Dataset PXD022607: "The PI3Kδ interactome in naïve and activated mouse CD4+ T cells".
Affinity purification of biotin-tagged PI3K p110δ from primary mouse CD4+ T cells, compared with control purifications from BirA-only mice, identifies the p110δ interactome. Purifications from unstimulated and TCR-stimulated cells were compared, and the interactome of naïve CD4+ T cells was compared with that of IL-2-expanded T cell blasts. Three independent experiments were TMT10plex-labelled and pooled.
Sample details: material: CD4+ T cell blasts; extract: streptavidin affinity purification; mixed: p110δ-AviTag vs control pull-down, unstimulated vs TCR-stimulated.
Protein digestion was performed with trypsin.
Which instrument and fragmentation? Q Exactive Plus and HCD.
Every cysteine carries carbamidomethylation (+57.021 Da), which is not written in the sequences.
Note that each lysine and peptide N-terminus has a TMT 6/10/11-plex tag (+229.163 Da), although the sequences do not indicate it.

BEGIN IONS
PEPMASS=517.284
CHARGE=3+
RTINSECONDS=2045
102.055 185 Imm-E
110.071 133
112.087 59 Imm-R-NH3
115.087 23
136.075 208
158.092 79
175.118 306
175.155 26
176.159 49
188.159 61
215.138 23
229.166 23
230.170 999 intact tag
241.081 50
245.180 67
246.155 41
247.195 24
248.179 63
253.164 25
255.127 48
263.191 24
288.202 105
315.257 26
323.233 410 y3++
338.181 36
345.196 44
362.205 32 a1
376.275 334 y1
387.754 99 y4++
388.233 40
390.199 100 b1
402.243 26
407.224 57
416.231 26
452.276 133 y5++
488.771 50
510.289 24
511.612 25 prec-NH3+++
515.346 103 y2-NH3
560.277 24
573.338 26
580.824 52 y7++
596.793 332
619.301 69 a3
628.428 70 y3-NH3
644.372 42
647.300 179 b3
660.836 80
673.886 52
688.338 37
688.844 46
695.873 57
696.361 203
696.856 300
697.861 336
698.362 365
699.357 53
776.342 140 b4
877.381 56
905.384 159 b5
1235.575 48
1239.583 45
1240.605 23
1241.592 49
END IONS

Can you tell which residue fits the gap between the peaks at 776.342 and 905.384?
The two peaks differ by 129.042; this matches glutamate (E), residue mass 129.043.

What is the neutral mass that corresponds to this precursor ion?
Using (m/z − 1.00728) × 3, the mass is 1548.830 Da.

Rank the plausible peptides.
{"CQEEELRK": "fairly high, 95%"}

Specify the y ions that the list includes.
y1, y3, y4, y5 and y7.

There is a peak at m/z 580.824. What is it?
The peak at m/z 580.824 belongs to y7++, i.e. the last 7 residues (QEEELRK), charge 2+.

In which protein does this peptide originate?
Chromosome-associated kinesin KIF4 (Kif4, P33174), residues 966 to 973.